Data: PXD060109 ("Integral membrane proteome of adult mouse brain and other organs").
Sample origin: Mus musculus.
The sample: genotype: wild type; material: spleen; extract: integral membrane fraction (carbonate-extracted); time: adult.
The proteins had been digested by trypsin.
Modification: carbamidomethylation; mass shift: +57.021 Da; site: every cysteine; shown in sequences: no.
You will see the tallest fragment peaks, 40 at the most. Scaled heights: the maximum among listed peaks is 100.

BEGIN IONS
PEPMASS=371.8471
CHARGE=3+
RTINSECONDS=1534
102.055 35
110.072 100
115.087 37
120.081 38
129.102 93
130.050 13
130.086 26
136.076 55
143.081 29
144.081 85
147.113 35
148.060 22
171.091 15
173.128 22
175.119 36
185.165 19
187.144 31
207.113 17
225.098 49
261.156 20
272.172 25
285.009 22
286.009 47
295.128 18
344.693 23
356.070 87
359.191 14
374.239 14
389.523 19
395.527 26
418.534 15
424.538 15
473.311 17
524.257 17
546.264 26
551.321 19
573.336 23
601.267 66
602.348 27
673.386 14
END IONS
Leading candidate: DGSSGHSTLPR - 90%
Mods: none
Chemical formula: C44H72N16O18
Calculated mass: 1112.5210 Da
Protein match: Tensin-2 (Tns2, Q8CGB6)
Residues: 881-891
Species: Mus musculus
Neutral mass: 1112.519 Da
Order taken from the database: D1-H6, S7-L9
Annotation: y1 (175.12), y2 (272.17), y5 (573.34), imm. H (110.07)